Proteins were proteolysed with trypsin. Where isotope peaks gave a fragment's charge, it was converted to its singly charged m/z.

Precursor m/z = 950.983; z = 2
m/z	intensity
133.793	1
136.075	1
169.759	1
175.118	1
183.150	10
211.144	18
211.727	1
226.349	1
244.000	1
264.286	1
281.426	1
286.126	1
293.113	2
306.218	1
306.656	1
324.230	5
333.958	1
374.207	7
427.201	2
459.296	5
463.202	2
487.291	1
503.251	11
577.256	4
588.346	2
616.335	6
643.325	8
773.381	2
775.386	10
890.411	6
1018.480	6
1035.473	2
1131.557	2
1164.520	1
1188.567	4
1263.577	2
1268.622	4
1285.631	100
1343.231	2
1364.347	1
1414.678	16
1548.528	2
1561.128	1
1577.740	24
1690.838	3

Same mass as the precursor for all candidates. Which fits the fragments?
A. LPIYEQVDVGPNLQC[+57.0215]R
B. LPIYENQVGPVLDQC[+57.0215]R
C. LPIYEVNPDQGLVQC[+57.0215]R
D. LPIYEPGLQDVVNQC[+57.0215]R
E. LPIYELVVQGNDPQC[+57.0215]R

LPIYEPGLQDVVNQC[+57.0215]R, listed as D.

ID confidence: secure
Peaks accounted for: 175.118 -> y(1) +R, 463.202 -> y(3) +QC[+57.0215], 577.256 -> y(4) +N, 775.386 -> y(6) +VV, 890.411 -> y(7) +D, 1018.480 -> y(8) +Q, 1131.557 -> y(9) +L, 1188.567 -> y(10) +G, 1285.631 -> y(11) +P, 643.325 -> y(11)++, 1414.678 -> y(12) +E, 1577.740 -> y(13) +Y, 1690.838 -> y(14) +I, 211.144 -> b(2) +LP, 324.230 -> b(3) +I, 487.291 -> b(4) +Y, 616.335 -> b(5) +E, 1268.622 -> y(11)-NH3, 306.218 -> b(3)-H2O, 183.150 -> a(2), 459.296 -> a(4), 293.113 -> internal YE, 374.207 -> internal PIY, 503.251 -> internal PIYE, 136.075 -> immonium Y